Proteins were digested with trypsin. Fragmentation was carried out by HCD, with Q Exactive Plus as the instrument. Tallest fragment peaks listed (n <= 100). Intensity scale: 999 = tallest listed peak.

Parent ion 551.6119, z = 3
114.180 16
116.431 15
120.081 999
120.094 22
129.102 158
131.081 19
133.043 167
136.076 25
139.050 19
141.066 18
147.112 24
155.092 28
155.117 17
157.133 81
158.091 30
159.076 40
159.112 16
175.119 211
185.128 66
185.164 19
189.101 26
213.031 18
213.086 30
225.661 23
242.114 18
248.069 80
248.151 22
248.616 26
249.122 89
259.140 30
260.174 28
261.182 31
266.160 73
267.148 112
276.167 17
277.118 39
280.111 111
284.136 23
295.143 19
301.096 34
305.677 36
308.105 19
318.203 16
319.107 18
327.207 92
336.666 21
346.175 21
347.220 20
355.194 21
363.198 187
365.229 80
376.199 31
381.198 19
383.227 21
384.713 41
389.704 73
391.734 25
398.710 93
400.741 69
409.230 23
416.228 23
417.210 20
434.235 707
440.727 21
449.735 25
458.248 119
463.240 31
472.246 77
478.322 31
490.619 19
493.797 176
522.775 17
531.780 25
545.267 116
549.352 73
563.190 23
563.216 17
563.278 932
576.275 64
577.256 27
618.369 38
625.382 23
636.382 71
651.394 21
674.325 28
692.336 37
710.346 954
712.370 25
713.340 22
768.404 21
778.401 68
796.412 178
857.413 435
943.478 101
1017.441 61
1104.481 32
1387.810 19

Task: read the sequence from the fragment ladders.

The precursor at m/z 551.6119, charge 3+, has a neutral mass of 1651.814 Da.

Series: y; read from: C-terminus; start: water plus a proton (19.018):
y1 175.119: +156.101 = R
y2 276.167: +101.048 = T
y3 363.198: +87.031 = S
y4 434.235: +71.037 = A
y5 563.278: +129.043 = E
y6 710.346: +147.068 = F
y7 857.413: +147.067 = F
y8 1017.441: +160.028 = C(+57.02)
y9 1104.481: +87.040 = S
How far from the last y ion to MH+? 548.34 = a stretch that the mass alone does not identify

Starting from a proton (1.007), the b series reads from the N-terminus:
b2 266.160: +265.153 = possibly H + K (order not shown)
b3 365.229: +99.069 = V
b5 549.352: +184.123 = possibly A + L/I (order not shown)
b6 636.382: +87.030 = S
b7 796.412: +160.030 = C(+57.02)
b8 943.478: +147.066 = F

The steps fix {265.153}V{184.123}SC(+57.02)FFEASTR, where a mass stands for residues that they leave open.

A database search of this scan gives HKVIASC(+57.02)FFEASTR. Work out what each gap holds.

- HK: calculated 265.154, observed 265.153
- IA: calculated 184.121, observed 184.123
The whole peptide comes to 1651.814 Da, against 1651.814 measured.

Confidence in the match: very strong
Peak assignments: Imm-F (120.081), int AS-CO (131.081), Imm-C(cam) (133.043), int AS-H2O (141.066), int IA-CO (157.133), y1-NH3 (158.091), int AS (159.076), y1 (175.119), int IA (185.128), int SC(+57.02) (248.069), b2-H2O (248.151), int FE-CO (249.122), y2-NH3 (259.140), b2 (266.160), int FF-CO (267.148), y2 (276.167), int FE (277.118), int C(+57.02)F-CO (280.111), int FF (295.143), int ASC(+57.02)-H2O (301.096), int C(+57.02)F (308.105), int ASC(+57.02) (319.107), y3-NH3 (346.175), b3-H2O (347.220), y3 (363.198), b3 (365.229), b7-H2O++ (389.704), b7++ (398.710), y4-H2O (416.228), y4-NH3 (417.210), y4 (434.235), b8-H2O++ (463.240), b8++ (472.246), y5-H2O (545.267), b5 (549.352), y5 (563.278), b6-H2O (618.369), b6 (636.382), y6-H2O (692.336), y6 (710.346), b7-H2O (778.401), b7 (796.412), y7 (857.413), b8 (943.478), y8 (1017.441), y9 (1104.481)